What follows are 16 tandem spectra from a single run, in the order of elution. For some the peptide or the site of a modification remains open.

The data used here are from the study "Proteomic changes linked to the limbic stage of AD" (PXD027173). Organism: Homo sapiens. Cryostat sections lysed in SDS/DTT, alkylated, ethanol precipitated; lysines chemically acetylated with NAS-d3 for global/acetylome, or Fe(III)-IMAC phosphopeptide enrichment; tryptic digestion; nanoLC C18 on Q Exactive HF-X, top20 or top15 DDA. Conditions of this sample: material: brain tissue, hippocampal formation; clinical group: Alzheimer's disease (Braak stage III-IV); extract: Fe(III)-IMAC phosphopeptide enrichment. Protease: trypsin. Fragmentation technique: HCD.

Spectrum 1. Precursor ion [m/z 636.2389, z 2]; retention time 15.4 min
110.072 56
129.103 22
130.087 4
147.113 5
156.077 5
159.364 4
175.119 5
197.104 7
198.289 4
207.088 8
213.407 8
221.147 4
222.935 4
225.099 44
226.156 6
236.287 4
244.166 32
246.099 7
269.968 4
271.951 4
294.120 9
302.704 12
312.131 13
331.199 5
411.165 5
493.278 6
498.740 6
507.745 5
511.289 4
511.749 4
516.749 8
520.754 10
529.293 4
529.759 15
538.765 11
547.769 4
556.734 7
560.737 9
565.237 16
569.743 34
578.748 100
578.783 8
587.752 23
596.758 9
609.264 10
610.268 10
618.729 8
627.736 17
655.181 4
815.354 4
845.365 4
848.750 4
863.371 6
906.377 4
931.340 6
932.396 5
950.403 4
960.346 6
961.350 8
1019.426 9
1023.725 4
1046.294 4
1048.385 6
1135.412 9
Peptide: HSSPSS(+79.97)PTS(+79.97)PK
Confidence: low, 60%
Could also be: HSSPSS(+79.97)PT(+79.97)SPK, very low, 25%; HSSPS(+79.97)SPTS(+79.97)PK, very low, 5%
Same sequence; the site is what is uncertain.
Organism: Homo sapiens
Ions assigned (top candidate): H immonium 110.072 | y1-H2O 129.103 | y1-NH3 130.087 | y1 147.113 | a2 197.104 | b2-H2O 207.088 | b2 225.099 | y2-H2O 226.156 | y2 244.166 | b3-H2O 294.120 | b3 312.131 | y3 411.165 | y5-H3PO4 511.289 | b6-H3PO4 565.237 | y5 609.264 | y8 960.346

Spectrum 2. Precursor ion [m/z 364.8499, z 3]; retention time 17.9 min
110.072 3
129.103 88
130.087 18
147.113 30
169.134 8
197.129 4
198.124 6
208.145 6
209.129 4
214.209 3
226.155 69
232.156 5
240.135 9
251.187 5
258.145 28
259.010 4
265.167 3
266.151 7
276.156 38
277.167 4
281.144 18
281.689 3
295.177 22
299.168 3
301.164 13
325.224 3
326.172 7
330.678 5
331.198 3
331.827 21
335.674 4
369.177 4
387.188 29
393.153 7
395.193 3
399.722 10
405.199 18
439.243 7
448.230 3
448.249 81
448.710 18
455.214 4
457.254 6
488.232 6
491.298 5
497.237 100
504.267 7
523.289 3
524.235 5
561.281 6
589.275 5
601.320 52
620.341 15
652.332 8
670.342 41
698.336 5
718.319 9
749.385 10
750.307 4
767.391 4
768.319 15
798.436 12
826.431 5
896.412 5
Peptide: VPT(+79.97)DPKIDK
Confidence: fairly high, 85%
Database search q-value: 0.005
Organism: Homo sapiens
Order taken from the database: T3-K6, I7-D8
Ions assigned: y1-H2O 129.103 | y1-NH3 130.087 | y1 147.113 | a2 169.134 | b2 197.129 | y8(3+) 331.827 | b4-H3PO4 395.193 | y7-H3PO4(2+) 399.722 | y8-H3PO4(2+) 448.249 | y7(2+) 448.710 | y8-H2O(2+) 488.232 | y8(2+) 497.237 | b6-H3PO4 620.341 | b6 718.319 | y7-H3PO4 798.436 | y7 896.412

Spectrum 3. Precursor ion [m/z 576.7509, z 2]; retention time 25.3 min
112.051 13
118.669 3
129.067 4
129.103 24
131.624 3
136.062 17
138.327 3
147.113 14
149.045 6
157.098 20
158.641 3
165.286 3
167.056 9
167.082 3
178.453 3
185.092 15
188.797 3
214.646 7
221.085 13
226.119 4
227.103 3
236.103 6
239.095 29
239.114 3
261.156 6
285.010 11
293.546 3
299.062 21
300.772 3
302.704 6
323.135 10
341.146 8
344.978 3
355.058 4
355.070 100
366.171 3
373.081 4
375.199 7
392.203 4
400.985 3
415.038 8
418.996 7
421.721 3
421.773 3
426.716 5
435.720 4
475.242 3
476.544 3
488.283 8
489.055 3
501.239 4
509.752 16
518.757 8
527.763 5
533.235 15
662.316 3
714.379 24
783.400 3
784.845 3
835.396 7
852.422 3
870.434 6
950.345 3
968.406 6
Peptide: SPSS(+79.97)PELNNK
Confidence: high, 98%
Organism: Homo sapiens
Order taken from the database: S3-S4, P5-E6
Ions assigned: y1-H2O 129.103 | y1 147.113 | a2 157.098 | b2-H2O 167.082 | b2 185.092 | y2 261.156 | b4-H3PO4 341.146 | y3 375.199 | y7-H3PO4(2+) 392.203 | y8-H3PO4(2+) 435.720 | y4 488.283 | precursor-H3PO4(2+) 527.763 | y9(2+) 533.235 | y6 714.379 | y7-H3PO4 783.400 | y8-H3PO4 870.434 | y8 968.406

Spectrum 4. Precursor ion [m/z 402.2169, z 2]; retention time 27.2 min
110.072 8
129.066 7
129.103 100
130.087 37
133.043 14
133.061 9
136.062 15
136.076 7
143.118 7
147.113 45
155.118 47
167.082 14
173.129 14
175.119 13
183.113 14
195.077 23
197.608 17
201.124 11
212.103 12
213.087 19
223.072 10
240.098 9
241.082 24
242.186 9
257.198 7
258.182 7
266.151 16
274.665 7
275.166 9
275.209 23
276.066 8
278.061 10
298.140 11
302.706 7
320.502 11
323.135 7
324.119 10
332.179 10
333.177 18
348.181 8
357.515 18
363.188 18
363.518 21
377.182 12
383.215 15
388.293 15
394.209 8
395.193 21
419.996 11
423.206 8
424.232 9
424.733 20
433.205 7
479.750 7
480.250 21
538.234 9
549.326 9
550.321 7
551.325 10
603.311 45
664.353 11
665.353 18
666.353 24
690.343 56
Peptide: LSGIEER
Confidence: very low, 35%
Ions assigned: a2 173.129 | y1 175.119 | b2-H2O 183.113 | b2 201.124 | y3 433.205 | y5 603.311 | y6 690.343

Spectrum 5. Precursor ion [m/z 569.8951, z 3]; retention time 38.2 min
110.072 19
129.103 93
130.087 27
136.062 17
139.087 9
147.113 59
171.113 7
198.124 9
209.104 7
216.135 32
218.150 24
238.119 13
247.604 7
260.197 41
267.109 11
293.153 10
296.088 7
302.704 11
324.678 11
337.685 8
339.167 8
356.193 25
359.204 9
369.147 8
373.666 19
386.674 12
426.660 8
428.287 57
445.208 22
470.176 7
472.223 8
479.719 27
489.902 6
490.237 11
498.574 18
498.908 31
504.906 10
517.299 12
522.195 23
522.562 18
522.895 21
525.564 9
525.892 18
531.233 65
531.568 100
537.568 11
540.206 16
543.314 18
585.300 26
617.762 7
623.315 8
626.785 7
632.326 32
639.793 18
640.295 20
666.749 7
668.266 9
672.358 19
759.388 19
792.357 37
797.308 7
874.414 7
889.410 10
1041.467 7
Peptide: SKS(+79.97)APTS(+79.97)PC(+57.02)DQEIK
Confidence: medium, 75%
Could also be: SKSAPT(+79.97)S(+79.97)PC(+57.02)DQEIK, very low, 10%; S(+79.97)KSAPTS(+79.97)PC(+57.02)DQEIK, very low, 10%
Same sequence; the site is what is uncertain.
Organism: Homo sapiens
Ions assigned (top candidate): y1-H2O 129.103 | y1-NH3 130.087 | y1 147.113 | b2-H2O 198.124 | b2 216.135 | y2 260.197 | b5-H2O(2+) 267.109 | b4-H3PO4 356.193 | y7(2+) 445.208 | y8-H3PO4(2+) 479.719 | y4 517.299 | y5 632.326 | y6 792.357 | y7 889.410

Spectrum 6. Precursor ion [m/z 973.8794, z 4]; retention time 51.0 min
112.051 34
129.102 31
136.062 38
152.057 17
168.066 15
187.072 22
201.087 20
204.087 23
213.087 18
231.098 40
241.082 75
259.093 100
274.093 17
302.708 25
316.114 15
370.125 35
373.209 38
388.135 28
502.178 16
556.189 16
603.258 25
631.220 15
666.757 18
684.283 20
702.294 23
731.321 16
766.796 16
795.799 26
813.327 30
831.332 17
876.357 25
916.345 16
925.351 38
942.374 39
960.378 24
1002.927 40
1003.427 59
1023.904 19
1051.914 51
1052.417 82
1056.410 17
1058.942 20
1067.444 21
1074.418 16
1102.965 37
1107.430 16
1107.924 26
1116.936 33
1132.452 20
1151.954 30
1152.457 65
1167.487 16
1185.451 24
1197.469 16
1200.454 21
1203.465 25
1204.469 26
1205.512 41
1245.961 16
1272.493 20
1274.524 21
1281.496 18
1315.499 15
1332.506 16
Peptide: EEEGKEEEGGEEEEAEGGEEETKS(+79.97)PPAEEAAS(+79.97)PEK
Confidence: fairly high, 85%
Organism: Homo sapiens
Order taken from the database: G4-E6, A15-E16, G17-S24, P25-S32, P33-K35
Ions assigned: y1-H2O 129.102 | internal EG 187.072 | internal EA 201.087 | a2 231.098 | b2-H2O 241.082 | b2 259.093 | internal EEG 316.114 | b3-H2O 370.125 | y3 373.209 | b3 388.135 | y11(2+) 603.258 | b12(2+) 666.757 | b6-H2O 684.283 | b6 702.294 | b14(2+) 795.799 | b7-H2O 813.327 | b7 831.332 | b8-H2O 942.374 | b8 960.378 | y19-H3PO4(2+) 1002.927 | y19-H3PO4(2+) 13C 1003.427 | y19(2+) 1051.914 | y19(2+) 13C 1052.417 | b10-H2O 1056.410 | y20-H3PO4(2+) 1067.444 | b10 1074.418 | y21-H3PO4(2+) 1102.965 | y20-NH3(2+) 1107.924 | y21(2+) 1151.954 | y21(2+) 13C 1152.457 | y22-H3PO4(2+) 1167.487 | b11-H2O 1185.451 | b11 1203.465 | b11 13C 1204.469 | y11 1205.512 | y23-NH3(2+) 1272.493 | y12-H3PO4 1274.524 | b12 1332.506

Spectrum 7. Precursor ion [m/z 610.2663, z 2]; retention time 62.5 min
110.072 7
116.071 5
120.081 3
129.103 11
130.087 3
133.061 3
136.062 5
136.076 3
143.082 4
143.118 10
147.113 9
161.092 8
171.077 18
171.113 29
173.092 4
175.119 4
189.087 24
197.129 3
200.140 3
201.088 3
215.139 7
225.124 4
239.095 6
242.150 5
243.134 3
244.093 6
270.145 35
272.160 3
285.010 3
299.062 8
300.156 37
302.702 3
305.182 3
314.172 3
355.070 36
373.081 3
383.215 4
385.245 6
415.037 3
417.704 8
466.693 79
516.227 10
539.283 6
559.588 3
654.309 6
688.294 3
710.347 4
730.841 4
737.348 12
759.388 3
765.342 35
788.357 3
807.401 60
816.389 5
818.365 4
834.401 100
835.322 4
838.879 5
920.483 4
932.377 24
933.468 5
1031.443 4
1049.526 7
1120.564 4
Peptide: STVPT(+79.97)DFSSAK
Confidence: fairly high, 90%
Could also be: STVPTDFS(+79.97)SAK, very low, 5%
Same sequence; the site is what is uncertain.
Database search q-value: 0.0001
Organism: Homo sapiens
Order taken from the database: S1-T2, F7-S8, S9-A10
Ions assigned (top candidate): F immonium 120.081 | y1-H2O 129.103 | y1-NH3 130.087 | y1 147.113 | a2 161.092 | b2-H2O 171.077 | b2 189.087 | internal VP 197.129 | y2-H2O 200.140 | y5(2+) 270.145 | y3 305.182 | y8-H3PO4(2+) 417.704 | y8(2+) 466.693 | y9(2+) 516.227 | y5 539.283 | y6 654.309 | y7-H3PO4 737.348 | y8-H3PO4 834.401 | y7 835.322 | y8 932.377 | y9-H3PO4 933.468 | y9 1031.443
Further peaks fit a co-eluting peptide: VAEIPFNSTNK/2 at m/z 610.32, with b2 171.113 | b3 300.156 | y6 710.347 | y7 807.401 | y8 920.483 | y9 1049.526 | y10 1120.564

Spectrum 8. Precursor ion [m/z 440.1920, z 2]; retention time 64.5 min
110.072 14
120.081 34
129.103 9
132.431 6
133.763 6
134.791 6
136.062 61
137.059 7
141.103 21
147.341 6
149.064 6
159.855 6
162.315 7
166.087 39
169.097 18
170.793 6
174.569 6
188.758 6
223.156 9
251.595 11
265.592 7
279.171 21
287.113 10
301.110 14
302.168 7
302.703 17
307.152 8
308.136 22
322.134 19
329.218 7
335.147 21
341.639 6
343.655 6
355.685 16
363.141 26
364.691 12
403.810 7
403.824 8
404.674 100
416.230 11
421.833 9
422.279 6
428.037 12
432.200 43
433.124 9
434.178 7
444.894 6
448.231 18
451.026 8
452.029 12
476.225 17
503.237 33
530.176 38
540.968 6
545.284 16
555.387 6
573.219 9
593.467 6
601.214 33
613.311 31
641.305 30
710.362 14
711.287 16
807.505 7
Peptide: unidentified

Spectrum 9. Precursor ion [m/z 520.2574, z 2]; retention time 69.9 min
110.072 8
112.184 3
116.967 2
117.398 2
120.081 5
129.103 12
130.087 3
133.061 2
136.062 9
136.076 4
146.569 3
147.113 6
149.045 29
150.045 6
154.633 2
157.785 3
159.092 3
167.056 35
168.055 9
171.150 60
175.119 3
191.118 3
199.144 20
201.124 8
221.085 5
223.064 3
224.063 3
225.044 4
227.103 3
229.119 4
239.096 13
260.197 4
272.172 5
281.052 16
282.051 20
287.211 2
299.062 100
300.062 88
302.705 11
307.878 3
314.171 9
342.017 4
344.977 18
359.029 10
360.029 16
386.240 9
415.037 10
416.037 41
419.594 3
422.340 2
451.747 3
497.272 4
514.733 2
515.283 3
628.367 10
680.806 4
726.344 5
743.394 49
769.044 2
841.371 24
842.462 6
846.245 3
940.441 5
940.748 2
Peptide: VVDLEGS(+79.97)LK
Confidence: high, 99%
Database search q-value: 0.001
Organism: Homo sapiens
Order taken from the database: L4-S7
Ions assigned: y1-H2O 129.103 | y1-NH3 130.087 | y1 147.113 | a2 171.150 | b2 199.144 | y2 260.197 | b3 314.171 | y4-H3PO4 386.240 | y5-H3PO4 515.283 | y6-H3PO4 628.367 | y6 726.344 | y7-H3PO4 743.394 | y7 841.371 | y8-H3PO4 842.462 | y8 940.441

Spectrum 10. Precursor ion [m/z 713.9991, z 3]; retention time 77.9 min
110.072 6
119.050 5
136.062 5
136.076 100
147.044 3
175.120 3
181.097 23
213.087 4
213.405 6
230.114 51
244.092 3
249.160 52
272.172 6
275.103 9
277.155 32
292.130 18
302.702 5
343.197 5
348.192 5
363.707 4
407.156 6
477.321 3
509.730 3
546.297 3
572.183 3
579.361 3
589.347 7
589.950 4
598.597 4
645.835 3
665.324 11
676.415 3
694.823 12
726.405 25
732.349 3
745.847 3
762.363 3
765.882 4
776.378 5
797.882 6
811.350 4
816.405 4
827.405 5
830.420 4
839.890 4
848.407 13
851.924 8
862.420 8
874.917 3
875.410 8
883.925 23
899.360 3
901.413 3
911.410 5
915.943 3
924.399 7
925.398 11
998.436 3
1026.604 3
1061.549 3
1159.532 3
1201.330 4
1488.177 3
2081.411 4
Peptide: YLAT(+79.97)ASTM(+15.99)DHARHGFLPR
Confidence: low, 50%
Could also be: YLATAS(+79.97)TM(+15.99)DHARHGFLPR, very low, 30%; YLATAST(+79.97)M(+15.99)DHARHGFLPR, very low, 5%
Same sequence; the site is what is uncertain.
Organism: Homo sapiens
Ions assigned (top candidate): H immonium 110.072 | Y immonium 136.076 | y1 175.120 | a2 249.160 | y2 272.172 | b2 277.155 | b3 348.192 | y6(2+) 363.707 | y5 589.347 | y6 726.405 | y13-NH3(2+) 762.363 | y14-NH3(2+) 797.882

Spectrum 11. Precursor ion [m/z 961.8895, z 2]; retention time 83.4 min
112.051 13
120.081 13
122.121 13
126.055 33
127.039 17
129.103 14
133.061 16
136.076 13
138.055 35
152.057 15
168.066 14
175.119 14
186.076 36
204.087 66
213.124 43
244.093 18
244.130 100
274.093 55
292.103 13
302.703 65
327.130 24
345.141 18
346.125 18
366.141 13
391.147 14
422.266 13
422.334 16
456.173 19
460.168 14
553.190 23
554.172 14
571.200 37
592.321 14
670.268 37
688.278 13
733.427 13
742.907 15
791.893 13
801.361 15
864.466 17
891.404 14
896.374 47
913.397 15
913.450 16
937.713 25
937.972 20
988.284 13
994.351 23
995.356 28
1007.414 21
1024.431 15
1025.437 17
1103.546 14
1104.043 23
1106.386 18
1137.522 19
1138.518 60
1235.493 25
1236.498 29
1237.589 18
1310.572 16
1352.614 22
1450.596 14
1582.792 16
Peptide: none found

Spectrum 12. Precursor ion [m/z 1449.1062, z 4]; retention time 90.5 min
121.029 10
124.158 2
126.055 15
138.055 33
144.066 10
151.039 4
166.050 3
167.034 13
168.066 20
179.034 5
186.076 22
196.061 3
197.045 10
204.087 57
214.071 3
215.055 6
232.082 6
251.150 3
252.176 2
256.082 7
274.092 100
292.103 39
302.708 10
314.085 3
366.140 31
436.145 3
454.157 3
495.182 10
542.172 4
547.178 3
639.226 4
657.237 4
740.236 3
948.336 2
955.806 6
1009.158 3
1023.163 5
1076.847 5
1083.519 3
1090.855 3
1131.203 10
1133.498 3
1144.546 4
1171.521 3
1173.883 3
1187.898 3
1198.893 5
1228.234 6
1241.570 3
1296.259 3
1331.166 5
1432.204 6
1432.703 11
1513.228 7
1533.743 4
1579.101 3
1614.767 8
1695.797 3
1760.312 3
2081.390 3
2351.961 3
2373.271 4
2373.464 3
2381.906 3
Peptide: no peptide assigned

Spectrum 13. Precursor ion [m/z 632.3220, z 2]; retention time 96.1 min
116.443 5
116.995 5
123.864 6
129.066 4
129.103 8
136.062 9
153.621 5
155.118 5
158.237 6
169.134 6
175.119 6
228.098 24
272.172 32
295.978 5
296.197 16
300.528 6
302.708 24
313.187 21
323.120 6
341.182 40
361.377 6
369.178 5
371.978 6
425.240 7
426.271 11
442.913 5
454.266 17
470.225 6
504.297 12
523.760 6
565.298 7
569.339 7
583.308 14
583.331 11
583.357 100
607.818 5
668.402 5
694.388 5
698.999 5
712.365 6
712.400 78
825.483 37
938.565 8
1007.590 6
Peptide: TGS(+79.97)LIEPTIPR
Confidence: fairly high, 95%
Organism: Homo sapiens
Order taken from the database: T1-S3, P7-I9
Ions assigned: y1 175.119 | b3-H3PO4 228.098 | y2 272.172 | b4-H3PO4 341.182 | b5-H3PO4 454.266 | y9-H3PO4(2+) 504.297 | b6-H3PO4 583.308 | precursor-H3PO4(2+) 583.331 | y5 583.357 | y6-H2O 694.388 | y6 712.400 | y7 825.483 | y8 938.565 | y9-H3PO4 1007.590

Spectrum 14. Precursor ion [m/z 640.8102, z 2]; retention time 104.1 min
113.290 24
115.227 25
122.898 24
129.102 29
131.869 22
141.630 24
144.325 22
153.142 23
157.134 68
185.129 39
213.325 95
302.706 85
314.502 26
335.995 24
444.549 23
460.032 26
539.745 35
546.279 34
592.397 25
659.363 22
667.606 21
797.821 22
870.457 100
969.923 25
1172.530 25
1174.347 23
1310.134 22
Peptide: ALQAS(+79.97)ALNAWR
Confidence: fairly high, 85%
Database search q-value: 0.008
Organism: Homo sapiens
Order taken from the database: A1-L2, Q3-A6, N8-R11
Ions assigned: a2 157.134 | b2 185.129 | y9-H2O(2+) 539.745 | y4 546.279 | y5 659.363 | y8-H3PO4 870.457

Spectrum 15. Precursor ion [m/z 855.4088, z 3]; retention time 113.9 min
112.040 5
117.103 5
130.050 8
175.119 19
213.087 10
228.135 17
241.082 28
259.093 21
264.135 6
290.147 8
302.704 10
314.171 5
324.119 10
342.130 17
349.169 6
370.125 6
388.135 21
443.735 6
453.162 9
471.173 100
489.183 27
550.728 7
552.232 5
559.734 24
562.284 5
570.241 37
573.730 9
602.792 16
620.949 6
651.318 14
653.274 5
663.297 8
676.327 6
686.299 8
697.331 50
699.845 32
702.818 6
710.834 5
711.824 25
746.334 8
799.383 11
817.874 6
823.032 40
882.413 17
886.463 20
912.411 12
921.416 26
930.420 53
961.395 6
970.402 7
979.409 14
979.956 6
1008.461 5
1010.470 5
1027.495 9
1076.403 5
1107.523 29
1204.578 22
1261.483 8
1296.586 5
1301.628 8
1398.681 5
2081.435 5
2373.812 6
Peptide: VQEEAEILDIQTQT(+79.97)PLNDQATK
Confidence: low, 60%
Could also be: VQEEAEILDIQT(+79.97)QTPLNDQATK, very low, 30%
Same sequence; the site is what is uncertain.
Organism: Homo sapiens
Ions assigned (top candidate): b2 228.135 | y8(2+) 443.735 | y5 562.284 | y6 676.327 | b6 686.299 | b7 799.383 | y14-H2O(2+) 817.874 | y8 886.463 | b9-NH3 1010.470 | b9 1027.495 | y11 1296.586

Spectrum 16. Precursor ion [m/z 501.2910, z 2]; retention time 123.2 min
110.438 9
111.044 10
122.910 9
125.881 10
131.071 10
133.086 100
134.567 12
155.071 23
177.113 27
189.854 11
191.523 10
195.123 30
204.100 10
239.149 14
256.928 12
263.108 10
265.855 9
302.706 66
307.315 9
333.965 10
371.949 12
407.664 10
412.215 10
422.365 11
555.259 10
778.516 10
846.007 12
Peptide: DKAPSLKSR
Confidence: very low, 30%
Ions assigned: b4 412.215